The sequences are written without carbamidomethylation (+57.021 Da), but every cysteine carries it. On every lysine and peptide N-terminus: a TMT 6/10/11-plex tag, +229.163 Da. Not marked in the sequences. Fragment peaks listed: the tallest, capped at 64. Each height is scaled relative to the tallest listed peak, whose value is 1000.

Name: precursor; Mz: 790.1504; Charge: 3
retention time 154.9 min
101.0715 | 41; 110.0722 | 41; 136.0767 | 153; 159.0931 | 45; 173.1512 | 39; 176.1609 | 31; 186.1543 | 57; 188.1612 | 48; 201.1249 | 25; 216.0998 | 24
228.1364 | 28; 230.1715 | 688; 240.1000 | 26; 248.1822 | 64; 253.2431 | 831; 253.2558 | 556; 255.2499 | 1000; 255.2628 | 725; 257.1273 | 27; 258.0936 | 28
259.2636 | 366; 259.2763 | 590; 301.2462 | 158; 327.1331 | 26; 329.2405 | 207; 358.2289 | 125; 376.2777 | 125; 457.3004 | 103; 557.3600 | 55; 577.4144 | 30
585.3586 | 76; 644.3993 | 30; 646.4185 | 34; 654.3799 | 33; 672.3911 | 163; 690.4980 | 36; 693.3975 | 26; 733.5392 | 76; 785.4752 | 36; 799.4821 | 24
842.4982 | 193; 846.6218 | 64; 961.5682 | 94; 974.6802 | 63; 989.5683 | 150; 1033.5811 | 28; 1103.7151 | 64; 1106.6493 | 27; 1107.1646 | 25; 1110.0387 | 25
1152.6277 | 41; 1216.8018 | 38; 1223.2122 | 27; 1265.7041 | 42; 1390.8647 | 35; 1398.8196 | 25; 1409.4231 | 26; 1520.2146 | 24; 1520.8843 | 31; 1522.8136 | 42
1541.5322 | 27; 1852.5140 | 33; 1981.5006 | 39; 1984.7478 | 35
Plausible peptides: {"VQQSLGFYLEQLKK": "99%"}
Modified residues: only the fixed ones
Mass error: +6.7 ppm
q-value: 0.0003
From protein: Enoyl-CoA delta isomerase 1, mitochondrial (MGAL_10B027626, A0A8B6DKX6)
Observed mass: 2367.429 Da
Stretches of unproven order: none
Assigned peaks:
Imm-Q 101.0715
Imm-Y 136.0767
tag ion 230.1715
a1 301.2462
b1 329.2405
y1 376.2777
b2 457.3004
a3 557.3600
b3 585.3586
a4 644.3993
b4-H2O 654.3799
b4 672.3911
y2 733.5392
b5 785.4752
b6 842.4982
y3 846.6218
a7 961.5682
y4 974.6802
b7 989.5683
y5 1103.7151
b8 1152.6277
y6 1216.8018
b9 1265.7041
b11 1522.8136

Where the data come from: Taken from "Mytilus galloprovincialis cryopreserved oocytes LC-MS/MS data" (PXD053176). This sample is of Mytilus galloprovincialis origin. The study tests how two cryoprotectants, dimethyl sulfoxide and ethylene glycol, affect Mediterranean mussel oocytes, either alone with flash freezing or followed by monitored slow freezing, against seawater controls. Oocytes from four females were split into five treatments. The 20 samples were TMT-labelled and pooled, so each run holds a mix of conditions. The sample: material: oocytes; multiplexed conditions: seawater control, DMSO 1.5 M, ethylene glycol 1.5 M, each cryoprotectant with flash freezing or monitored slow freezing; fraction: 8. Proteins were subjected to digestion with trypsin. The instrument was LTQ Orbitrap Elite.